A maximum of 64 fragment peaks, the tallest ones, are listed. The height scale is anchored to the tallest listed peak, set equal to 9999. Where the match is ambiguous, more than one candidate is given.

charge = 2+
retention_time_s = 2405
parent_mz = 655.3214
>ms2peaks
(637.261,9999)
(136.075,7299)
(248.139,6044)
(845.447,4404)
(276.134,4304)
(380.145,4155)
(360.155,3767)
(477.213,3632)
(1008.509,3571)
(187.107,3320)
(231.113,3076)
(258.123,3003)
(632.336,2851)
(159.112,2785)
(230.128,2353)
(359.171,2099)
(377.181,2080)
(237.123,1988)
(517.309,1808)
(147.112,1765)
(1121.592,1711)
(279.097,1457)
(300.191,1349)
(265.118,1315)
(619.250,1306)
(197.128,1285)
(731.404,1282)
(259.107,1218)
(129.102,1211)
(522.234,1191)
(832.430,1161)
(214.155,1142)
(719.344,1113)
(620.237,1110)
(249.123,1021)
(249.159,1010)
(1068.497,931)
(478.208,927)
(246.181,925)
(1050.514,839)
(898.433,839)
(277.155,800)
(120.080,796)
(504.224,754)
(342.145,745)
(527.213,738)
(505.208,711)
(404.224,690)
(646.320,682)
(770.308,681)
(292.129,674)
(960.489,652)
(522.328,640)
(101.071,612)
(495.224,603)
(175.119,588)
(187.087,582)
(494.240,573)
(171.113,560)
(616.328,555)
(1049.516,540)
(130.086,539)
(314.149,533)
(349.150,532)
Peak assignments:
ion	m/z
y1	147.112
y2	246.181
y4	522.328
y8	1068.497
y1-18	129.102
y1-17	130.086
b6-18	770.308
a1	101.071
a2	214.155
precursor-18(2+)	646.320
imm(Y)	136.075
Call: QIDNW[Oxidation]DYLVK (confidence 35%)

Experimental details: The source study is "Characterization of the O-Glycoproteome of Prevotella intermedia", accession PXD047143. The sample analysed here came from Prevotella intermedia ATCC 25611 = DSM 20706. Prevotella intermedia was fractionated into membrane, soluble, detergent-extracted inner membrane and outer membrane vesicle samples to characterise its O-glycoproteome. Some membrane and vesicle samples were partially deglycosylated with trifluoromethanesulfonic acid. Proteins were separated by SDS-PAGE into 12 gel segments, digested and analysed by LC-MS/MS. Sample conditions: strain: ATCC 25611. Protein digestion was performed with trypsin. Analysis was carried out on Orbitrap Fusion Lumos.